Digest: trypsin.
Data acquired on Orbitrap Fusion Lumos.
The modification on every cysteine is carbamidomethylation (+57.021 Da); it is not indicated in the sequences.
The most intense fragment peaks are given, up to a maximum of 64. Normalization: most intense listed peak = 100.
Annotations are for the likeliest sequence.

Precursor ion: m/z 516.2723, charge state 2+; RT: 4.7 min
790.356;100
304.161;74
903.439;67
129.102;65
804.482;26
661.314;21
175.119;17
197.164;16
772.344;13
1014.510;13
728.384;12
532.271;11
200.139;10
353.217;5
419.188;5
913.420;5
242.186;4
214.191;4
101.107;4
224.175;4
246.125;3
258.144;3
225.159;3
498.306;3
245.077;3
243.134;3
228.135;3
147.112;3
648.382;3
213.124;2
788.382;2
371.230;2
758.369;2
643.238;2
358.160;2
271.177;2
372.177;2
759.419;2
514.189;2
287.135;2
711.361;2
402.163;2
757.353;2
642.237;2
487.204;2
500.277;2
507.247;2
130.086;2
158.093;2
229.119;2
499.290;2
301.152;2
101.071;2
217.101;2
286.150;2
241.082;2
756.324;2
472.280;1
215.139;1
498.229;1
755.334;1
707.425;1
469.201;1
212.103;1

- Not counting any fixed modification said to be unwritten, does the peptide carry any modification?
  No reportable modification.

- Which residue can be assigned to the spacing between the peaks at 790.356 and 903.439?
  The residue mass of leucine or isoleucine (L/I) is 113.084, which matches the gap of 113.083.

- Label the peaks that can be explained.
  m/z 101.11: a1
m/z 158.09: y1-NH3
m/z 175.12: y1
m/z 214.19: a2
m/z 215.14: internal-IE-CO
m/z 224.18: b2-H2O
m/z 225.16: b2-NH3
m/z 229.12: internal-LD
m/z 242.19: b2
m/z 243.13: internal-IE
m/z 245.08: internal-DE
m/z 286.15: y2-H2O
m/z 287.14: y2-NH3
m/z 304.16: y2
m/z 353.22: b3-H2O
m/z 358.16: internal-ELD
m/z 371.23: b3
m/z 372.18: internal-IEE
m/z 402.16: y3-NH3
m/z 419.19: y3
m/z 487.20: internal-EELD
m/z 532.27: y4
m/z 661.31: y5
m/z 711.36: b6-NH3
m/z 728.38: b6
m/z 772.34: y6-H2O
m/z 790.36: y6
m/z 903.44: y7

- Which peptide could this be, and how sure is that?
  KIEELDER
Match probability: 0.99